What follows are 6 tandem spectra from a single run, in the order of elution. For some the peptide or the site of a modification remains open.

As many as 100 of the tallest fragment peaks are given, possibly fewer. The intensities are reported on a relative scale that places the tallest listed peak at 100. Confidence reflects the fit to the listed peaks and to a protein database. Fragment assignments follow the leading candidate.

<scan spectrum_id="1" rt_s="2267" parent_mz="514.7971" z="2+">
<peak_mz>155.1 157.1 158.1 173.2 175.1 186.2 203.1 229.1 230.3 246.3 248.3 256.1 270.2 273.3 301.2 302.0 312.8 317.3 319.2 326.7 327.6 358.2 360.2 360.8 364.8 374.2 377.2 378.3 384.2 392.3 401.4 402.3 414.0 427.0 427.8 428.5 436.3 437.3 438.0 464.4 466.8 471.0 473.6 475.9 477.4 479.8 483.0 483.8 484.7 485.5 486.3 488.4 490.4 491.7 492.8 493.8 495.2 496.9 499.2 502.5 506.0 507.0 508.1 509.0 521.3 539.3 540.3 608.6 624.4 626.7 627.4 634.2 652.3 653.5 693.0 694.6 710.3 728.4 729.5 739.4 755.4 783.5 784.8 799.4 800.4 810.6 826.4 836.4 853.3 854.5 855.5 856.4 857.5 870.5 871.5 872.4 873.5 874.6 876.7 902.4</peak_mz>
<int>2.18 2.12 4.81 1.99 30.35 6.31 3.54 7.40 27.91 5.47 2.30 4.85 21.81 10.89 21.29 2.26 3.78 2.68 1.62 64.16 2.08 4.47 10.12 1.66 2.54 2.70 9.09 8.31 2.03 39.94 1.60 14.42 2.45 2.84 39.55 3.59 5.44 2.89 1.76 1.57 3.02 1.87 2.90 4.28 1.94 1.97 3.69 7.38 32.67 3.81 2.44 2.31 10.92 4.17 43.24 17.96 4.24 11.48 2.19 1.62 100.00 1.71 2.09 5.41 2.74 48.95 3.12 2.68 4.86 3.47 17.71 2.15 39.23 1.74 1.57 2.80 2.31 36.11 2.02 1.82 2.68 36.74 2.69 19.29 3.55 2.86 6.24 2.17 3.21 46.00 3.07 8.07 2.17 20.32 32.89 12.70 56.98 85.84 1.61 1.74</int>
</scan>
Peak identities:
175.1,y1
377.2,y3
490.4,y4
627.4,y5
728.4,y6
301.2,b1
402.3,b2
539.3,b3
652.3,b4
326.7,b4++
783.5,b5
392.3,b5++
854.5,b6
427.8,b6++
157.1,y1-H2O
158.1,y1-NH3
229.1,y2-NH3
360.2,y3-NH3
384.2,b2-H2O
521.3,b3-H2O
273.3,a1
374.2,a2
624.4,a4
755.4,a5
506.0,prec-H2O++
540.3,b3 isotope
653.5,b4 isotope
729.5,y6 isotope
855.5,b6 isotope
Peptide: [TMT6plex]-ATHLMAR
How sure: firm, 99%
Formula: C41[13C]4H78N13[15N]O11S | Bonds covered: 6 of 6

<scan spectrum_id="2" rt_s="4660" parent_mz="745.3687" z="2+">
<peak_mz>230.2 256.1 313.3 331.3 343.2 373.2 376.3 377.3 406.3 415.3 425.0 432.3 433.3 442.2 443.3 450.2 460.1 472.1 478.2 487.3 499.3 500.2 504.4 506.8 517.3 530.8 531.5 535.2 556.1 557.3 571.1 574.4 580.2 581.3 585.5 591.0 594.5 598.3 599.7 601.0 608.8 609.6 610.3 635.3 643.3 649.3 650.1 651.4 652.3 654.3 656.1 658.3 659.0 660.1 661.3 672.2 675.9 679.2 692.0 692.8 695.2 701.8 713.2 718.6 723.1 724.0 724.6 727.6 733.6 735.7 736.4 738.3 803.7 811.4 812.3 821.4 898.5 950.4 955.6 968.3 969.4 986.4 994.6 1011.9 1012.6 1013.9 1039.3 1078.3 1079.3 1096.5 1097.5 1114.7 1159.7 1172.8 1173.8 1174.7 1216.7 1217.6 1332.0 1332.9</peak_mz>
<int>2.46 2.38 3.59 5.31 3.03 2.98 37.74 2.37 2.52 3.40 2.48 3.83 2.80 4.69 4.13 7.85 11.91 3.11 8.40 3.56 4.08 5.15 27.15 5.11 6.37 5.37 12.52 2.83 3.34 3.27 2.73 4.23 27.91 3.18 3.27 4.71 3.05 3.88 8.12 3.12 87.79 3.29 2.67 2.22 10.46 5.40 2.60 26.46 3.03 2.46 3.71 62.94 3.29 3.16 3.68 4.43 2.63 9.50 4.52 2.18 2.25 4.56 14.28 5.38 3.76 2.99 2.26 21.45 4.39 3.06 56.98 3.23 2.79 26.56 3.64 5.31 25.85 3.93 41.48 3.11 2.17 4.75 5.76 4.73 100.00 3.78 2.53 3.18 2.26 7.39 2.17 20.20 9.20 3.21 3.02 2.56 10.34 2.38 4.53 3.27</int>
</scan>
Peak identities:
376.3,y1
504.4,y2
651.4,y3
811.4,y4
898.5,y5
955.6,y6
1012.6,y7
1159.7,y8
580.2,y8++
1216.7,y9
608.8,y9++
658.3,y10++
331.3,b4
478.2,b5
535.2,b6
679.2,b8
986.4,b10
1114.7,b11
487.3,y2-NH3
994.6,y7-H2O
599.7,y9-H2O++
256.1,b3-H2O
460.1,b5-H2O
517.3,b6-H2O
574.4,b7-H2O
661.3,b8-H2O
821.4,b9-H2O
1096.5,b11-H2O
450.2,a5
736.4,prec-H2O++
377.3,y1 isotope
652.3,y3 isotope
812.3,y4 isotope
1217.6,y9 isotope
Peptide: SSVGFGGSC[Carbamidomethyl]FQK[TMT6plex]
How sure: firm, 99%
Formula: C62[13C]4H101N16[15N]O20S | Bonds covered: 10 of 11

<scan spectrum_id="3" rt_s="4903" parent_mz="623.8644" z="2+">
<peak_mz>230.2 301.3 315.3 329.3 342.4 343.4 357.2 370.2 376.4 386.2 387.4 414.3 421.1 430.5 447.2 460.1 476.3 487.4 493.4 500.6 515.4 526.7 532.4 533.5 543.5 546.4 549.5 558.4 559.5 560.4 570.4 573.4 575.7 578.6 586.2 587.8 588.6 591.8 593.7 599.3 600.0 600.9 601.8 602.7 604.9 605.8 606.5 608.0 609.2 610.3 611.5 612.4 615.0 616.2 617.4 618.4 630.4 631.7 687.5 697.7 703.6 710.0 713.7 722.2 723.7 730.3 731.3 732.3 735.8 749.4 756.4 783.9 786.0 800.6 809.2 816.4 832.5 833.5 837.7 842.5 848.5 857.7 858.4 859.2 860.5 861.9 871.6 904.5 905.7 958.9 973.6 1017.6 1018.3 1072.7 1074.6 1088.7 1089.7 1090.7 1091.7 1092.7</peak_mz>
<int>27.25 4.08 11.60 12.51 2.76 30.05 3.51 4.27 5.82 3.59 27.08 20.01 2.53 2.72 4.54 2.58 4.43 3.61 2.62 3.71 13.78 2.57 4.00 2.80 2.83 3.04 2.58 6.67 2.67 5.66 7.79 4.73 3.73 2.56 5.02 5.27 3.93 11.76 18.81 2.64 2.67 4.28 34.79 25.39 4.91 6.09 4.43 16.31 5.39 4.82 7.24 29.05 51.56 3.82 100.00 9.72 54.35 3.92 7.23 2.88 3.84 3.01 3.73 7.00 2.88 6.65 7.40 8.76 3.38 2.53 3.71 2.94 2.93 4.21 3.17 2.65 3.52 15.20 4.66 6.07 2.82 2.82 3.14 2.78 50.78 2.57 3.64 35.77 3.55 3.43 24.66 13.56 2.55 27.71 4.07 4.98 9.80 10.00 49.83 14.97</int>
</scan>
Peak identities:
387.4,y3
617.4,y5
732.3,y6
833.5,y7
904.5,y8
343.4,b1
414.3,b2
515.4,b3
630.4,b4
860.5,b6
973.6,b7
1072.7,b8
612.4,b4-H2O
842.5,b6-H2O
315.3,a1
487.4,a3
615.0,prec-H2O++
618.4,y5 isotope
905.7,y8 isotope
Peptide: [TMT6plex]-LATDTQ[Deamidated]LVR
How sure: firm, 99%
Formula: C51[13C]4H96N13[15N]O18 | Bonds covered: 7 of 8

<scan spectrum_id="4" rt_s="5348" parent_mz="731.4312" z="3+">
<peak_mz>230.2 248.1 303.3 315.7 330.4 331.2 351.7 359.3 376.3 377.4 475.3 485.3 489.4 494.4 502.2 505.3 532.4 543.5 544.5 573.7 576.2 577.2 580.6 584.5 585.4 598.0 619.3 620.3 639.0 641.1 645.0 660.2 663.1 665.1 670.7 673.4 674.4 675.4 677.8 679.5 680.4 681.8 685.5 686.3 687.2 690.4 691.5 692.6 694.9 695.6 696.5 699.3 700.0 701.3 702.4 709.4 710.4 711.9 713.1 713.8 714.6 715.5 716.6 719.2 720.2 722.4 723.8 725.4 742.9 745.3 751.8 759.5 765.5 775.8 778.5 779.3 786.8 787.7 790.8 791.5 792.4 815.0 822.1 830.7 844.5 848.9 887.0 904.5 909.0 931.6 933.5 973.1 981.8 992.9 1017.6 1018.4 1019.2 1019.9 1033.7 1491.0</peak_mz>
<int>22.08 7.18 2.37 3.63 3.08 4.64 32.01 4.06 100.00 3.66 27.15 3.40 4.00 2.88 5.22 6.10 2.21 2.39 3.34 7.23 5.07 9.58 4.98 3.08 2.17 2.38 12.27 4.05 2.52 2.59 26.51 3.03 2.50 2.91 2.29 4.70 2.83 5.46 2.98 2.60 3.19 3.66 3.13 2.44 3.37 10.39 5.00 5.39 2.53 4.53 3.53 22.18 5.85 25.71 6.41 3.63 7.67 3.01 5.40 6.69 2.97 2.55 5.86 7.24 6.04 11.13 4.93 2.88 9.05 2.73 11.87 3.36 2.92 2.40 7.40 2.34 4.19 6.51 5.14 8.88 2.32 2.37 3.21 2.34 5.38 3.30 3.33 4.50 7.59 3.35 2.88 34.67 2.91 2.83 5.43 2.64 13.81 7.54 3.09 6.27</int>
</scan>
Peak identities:
376.3,y1
505.3,y2
619.3,y3
690.4,y4
791.5,y5
904.5,y6
1033.7,y7
710.4,y11++
1491.0,y12
351.7,b2++
751.8,b10++
844.5,b12++
742.9,b10-H2O++
645.0,b8++ or y10-H2O++
701.3,b9++ or y11-H2O++
377.4,y1 isotope
620.3,y3 isotope
691.5,y4 isotope
792.4,y5 isotope
Peptide: [TMT6plex]-K[TMT6plex]N[Deamidated]ALTTAELTANEK[TMT6plex]
How sure: firm, 99%
Formula: C87[13C]12H169N20[15N]3O31 | Bonds covered: 9 of 13

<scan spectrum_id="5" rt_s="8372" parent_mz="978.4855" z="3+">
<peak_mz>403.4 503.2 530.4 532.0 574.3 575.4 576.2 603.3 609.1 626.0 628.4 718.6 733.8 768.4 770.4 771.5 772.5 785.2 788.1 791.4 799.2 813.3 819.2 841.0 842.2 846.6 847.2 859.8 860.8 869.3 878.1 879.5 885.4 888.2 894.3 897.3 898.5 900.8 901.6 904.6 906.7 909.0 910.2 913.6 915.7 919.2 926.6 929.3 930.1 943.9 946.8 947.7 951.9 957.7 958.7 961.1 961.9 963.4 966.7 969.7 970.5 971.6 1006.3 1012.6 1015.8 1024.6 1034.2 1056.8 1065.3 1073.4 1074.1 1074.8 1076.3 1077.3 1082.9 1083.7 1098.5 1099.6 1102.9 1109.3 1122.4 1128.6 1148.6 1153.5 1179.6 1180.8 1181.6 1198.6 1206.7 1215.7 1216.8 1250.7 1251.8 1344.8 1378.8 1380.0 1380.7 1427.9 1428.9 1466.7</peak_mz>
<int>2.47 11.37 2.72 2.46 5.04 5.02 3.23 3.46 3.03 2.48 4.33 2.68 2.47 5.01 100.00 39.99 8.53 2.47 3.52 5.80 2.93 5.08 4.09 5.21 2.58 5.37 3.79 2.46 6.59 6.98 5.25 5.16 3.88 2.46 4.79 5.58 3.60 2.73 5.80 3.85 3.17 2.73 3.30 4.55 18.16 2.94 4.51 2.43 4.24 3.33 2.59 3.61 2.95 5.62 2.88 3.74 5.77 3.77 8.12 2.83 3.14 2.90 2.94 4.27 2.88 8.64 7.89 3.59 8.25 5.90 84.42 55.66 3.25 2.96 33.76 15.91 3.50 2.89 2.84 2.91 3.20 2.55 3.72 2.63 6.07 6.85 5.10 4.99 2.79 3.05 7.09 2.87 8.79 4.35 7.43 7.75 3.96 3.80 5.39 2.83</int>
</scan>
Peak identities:
503.2,y4
574.3,y5
770.4,y7
970.5,y9
1153.5,y20++
628.4,b4
1179.6,b8
1250.7,b9
1378.8,b10
1082.9,b17++
771.5,y7 isotope
Peptide: [TMT6plex]-ATLLYDC[Carbamidomethyl]IAQSN[Deamidated]GYYTVPVAPAC[Carbamidomethyl]R
How sure: fair, 65%
Not ruled out: [TMT6plex]-ATLLYDC[Carbamidomethyl]IAQ[Deamidated]SNGYYTVPVAPAC[Carbamidomethyl]R (speculative, 25%); other (speculative, 10%)

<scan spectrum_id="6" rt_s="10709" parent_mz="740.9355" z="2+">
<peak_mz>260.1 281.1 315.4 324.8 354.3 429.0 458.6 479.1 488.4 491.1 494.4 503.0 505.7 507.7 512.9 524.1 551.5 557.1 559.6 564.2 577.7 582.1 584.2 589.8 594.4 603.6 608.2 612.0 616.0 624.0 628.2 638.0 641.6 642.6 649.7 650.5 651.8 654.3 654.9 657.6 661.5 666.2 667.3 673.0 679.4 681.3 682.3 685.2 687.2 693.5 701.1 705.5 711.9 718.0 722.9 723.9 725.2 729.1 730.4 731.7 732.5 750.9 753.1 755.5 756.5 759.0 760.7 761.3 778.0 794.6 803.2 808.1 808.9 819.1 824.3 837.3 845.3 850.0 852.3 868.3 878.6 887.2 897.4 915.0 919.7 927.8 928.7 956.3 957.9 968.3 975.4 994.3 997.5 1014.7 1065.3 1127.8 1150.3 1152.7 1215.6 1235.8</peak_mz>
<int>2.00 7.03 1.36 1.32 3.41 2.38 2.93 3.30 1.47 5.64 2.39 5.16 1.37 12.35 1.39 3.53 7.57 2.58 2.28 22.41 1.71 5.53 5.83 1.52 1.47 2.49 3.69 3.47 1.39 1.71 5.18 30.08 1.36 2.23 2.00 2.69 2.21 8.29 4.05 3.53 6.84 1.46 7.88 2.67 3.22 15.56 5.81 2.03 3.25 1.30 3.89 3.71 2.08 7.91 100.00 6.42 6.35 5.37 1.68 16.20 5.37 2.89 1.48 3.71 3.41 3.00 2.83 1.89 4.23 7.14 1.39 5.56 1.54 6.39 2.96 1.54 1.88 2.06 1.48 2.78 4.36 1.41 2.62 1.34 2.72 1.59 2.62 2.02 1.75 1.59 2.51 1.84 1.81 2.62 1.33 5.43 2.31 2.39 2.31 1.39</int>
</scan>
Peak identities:
354.3,y3
524.1,y5
687.2,y6
897.4,y8
1152.7,y11
584.2,b4
681.3,b5
794.6,b6
1014.7,b8
1127.8,b9
731.7,prec-H2O++
682.3,b5 isotope
Peptide: [TMT6plex]-VIAAPLYGLFST
How sure: fair, 80%
Not ruled out: other (speculative, 20%)

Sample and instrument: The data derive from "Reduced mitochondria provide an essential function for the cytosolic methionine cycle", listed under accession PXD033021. The sample analysed here came from Paratrimastix pyriformis. Proteolysis: trypsin. The instrument was Orbitrap Fusion, and the fragmentation method was CID. Expect fragment mass errors of up to 0.5 m/z.